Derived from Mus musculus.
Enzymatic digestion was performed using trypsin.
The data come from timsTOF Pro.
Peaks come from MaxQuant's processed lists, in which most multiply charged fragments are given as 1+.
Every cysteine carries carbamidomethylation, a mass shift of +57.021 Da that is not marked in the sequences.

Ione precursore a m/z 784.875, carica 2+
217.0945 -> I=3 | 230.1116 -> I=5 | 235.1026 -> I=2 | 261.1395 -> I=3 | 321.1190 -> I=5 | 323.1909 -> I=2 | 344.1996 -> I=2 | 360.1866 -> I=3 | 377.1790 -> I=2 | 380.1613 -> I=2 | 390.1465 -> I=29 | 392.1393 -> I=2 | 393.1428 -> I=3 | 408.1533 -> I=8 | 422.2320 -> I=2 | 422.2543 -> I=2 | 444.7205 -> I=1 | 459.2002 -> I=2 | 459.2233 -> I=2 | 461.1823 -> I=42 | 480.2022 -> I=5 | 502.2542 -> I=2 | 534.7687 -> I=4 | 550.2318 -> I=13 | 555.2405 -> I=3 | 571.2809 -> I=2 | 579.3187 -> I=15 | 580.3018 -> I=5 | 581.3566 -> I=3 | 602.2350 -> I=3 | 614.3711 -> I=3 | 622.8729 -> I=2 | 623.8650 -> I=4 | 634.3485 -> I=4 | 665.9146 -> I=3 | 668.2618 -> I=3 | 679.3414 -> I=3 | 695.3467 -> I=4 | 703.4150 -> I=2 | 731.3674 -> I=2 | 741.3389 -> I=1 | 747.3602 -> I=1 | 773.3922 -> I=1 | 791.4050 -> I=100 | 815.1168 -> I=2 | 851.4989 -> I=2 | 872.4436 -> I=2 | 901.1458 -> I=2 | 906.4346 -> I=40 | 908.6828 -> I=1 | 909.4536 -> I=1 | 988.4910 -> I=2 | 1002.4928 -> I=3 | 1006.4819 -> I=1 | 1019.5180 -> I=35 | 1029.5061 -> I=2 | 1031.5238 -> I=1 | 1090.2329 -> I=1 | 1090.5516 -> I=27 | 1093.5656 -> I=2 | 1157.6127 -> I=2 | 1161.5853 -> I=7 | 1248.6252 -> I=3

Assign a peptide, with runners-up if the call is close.
[Acetyl]-MFSAALDPDGTVFR
Confidence: confident, 99%

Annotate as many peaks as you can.
230.1116 (SAA internal) | 377.1790 (FSAA internal) | 380.1613 (a3) | 390.1465 (b3-H2O) | 408.1533 (b3) | 444.7205 (y8-H2O^2+) | 461.1823 (b4-H2O) | 550.2318 (b5) | 579.3187 (y5) | 773.3922 (y7-H2O) | 791.4050 (y7) | 906.4346 (y8) | 1002.4928 (y9-NH3) | 1019.5180 (y9) | 1090.5516 (y10) | 1161.5853 (y11) | 1248.6252 (y12)

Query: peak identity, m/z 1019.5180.
The ion y9 accounts for m/z 1019.5180: the last 9 residues (LDPDGTVFR), charge 1+.

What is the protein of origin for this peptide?
Isoform 3 of Acyltransferase PGAP2 (Pgap2, Q3TQR0-3), residues 1 to 14 (other genes whose proteins hold it: 1).